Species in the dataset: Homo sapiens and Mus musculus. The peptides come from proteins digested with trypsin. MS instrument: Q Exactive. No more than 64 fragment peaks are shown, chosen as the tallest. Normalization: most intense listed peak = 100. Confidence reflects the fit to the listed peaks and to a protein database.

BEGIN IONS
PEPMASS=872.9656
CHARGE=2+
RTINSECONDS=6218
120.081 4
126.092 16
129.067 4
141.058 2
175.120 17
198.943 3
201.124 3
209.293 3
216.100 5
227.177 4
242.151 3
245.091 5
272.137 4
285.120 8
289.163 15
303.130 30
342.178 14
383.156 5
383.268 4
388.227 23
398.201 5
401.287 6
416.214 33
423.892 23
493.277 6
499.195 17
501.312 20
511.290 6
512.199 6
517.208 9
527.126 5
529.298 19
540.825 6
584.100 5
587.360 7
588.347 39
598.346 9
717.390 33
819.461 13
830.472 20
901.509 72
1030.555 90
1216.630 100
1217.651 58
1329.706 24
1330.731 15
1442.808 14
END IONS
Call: SSQLLWEALESLVNR (high, 99%)
Monoisotopic mass: 1743.9155 Da
Bonds covered: 12 of 14
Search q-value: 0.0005
Taxon: Homo sapiens
Precursor neutral mass: 1743.917 Da
Order not shown by the fragments: S1-Q3
Peak annotations:
y1 175.120
int(SL) 201.124
int(SQ) 216.100
int(LL) 227.177
int(QL) 242.151
y2-NH3 272.137
b3-H2O 285.120
y2 289.163
b3 303.130
y3 388.227
b4-H2O 398.201
b4 416.214
y4 501.312
b5-H2O 511.290
b5 529.298
y5 588.347
y6 717.390
y7 830.472
y8 901.509
y9 1030.555
y10 1216.630
y11 1329.706
y12 1442.808